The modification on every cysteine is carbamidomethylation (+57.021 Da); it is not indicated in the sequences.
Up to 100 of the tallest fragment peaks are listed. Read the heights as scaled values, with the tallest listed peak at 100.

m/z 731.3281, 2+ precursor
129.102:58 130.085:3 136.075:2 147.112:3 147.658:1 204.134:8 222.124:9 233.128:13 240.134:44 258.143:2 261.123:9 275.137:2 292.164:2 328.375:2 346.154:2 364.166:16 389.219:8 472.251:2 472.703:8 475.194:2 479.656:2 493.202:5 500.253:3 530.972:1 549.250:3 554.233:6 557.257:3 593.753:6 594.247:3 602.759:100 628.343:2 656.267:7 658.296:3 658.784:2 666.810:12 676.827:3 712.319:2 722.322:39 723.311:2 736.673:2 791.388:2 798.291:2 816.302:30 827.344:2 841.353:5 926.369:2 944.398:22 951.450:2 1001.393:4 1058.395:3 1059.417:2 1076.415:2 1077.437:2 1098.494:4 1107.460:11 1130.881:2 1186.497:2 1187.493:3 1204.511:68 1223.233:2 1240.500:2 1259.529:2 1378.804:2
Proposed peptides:
#1 EKPYKCYECGK (prob. 0.99)
Monoisotopic mass: 1460.6428 Da
Error: -0.8 ppm
Matched intensity: 90%
Order taken from the database: none
Matched peaks: 147.112 -> y1; 204.134 -> y2; 364.166 -> y3; 493.202 -> y4; 656.267 -> y5; 816.302 -> y6; 944.398 -> y7; 472.703 -> y7++; 1107.460 -> y8; 554.233 -> y8++; 1204.511 -> y9; 602.759 -> y9++; 666.810 -> y10++; 258.143 -> b2; 1098.494 -> b8; 129.102 -> y1-H2O; 130.085 -> y1-NH3; 346.154 -> y3-H2O; 475.194 -> y4-H2O; 798.291 -> y6-H2O; 1186.497 -> y9-H2O; 1187.493 -> y9-NH3; 593.753 -> y9-H2O++; 594.247 -> y9-NH3++; 658.296 -> y10-NH3++; 240.134 -> b2-H2O; 500.253 -> b4-H2O; 628.343 -> b5-H2O; 951.450 -> b7-H2O; 1240.500 -> b9-H2O; 722.322 -> parent-H2O++; 233.128 -> internal-PY-CO; 261.123 -> internal-PY; 292.164 -> internal-YK; 389.219 -> internal-KPY; 549.250 -> internal-PYKC; 841.353 -> internal-PYKCYE; 136.075 -> immonium Y

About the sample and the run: Sample conditions: run type: standard. Method used for fragmentation: HCD. Origin: chemical peptide synthesis.